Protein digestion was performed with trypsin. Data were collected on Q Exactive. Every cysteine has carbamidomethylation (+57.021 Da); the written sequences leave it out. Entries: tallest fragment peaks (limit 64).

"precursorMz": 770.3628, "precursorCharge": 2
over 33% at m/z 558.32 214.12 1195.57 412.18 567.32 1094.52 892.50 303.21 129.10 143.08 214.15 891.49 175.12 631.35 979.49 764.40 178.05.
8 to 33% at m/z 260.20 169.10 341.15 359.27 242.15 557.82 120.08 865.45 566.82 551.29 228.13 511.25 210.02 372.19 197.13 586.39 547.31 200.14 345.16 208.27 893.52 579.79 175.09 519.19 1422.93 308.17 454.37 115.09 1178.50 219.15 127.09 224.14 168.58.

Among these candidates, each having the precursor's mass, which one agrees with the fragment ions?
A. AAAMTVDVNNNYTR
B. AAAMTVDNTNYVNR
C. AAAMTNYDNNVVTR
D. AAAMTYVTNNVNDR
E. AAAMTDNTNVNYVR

Candidate E. Matches (b and y ions) = 6 for A, 7 for B, 6 for C, 6 for D and 10 for E.

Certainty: 0.99
Fragment ions: 115.09 (a2); 143.08 (b2); 175.12 (y1); 214.12 (b3); 345.16 (b4); 551.29 (y4); 764.40 (y6); 865.45 (y7); 979.49 (y8); 1094.52 (y9); 1195.57 (y10)